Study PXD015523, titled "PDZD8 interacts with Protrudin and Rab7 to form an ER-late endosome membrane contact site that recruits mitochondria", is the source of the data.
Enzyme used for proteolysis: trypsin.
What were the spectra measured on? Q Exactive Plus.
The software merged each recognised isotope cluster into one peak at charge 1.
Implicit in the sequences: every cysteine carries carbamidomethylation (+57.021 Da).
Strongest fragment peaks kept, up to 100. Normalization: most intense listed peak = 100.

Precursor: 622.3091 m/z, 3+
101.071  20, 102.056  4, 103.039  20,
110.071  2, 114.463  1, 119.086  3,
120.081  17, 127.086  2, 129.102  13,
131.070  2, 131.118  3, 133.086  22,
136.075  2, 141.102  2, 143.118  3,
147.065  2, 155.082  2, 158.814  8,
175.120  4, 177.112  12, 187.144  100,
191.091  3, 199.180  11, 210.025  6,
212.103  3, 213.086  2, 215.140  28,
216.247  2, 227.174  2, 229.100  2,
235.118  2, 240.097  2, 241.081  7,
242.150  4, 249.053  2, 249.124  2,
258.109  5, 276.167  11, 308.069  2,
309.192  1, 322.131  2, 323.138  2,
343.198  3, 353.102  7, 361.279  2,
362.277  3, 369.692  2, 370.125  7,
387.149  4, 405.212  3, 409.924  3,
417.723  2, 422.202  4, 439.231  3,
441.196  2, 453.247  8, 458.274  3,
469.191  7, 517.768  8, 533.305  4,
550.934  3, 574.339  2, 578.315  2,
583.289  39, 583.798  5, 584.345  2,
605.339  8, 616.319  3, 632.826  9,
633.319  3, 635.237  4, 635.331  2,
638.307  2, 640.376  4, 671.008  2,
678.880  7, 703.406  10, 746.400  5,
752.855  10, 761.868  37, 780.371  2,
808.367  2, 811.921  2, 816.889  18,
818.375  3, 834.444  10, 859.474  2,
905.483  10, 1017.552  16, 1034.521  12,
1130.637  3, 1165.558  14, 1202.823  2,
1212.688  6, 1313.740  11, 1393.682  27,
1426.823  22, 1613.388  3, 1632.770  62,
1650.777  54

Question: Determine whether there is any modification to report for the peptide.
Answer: None to report.

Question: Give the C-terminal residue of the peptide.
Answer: The residue is arginine (R).

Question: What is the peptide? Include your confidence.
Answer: TLQEEVMEAMGIKETR [0.99]

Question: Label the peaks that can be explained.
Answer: 175.120 = y1 | 276.167 = y2 | 405.212 = y3 | 533.305 = y4 | 703.406 = y6 | 834.444 = y7 | 417.723 = y7++ | 905.483 = y8 | 453.247 = y8++ | 1034.521 = y9 | 517.768 = y9++ | 1165.558 = y10 | 583.289 = y10++ | 632.826 = y11++ | 1393.682 = y12 | 761.868 = y13++ | 1650.777 = y14 | 550.934 = y14+++ | 215.140 = b2 | 343.198 = b3 | 752.855 = y13-H2O++ | 1632.770 = y14-H2O | 816.889 = y14-H2O++ | 187.144 = a2 | 240.097 = int QE-H2O | 242.150 = int LQ | 258.109 = int QE | 387.149 = int QEE | 101.071 = imm. Q | 102.056 = imm. E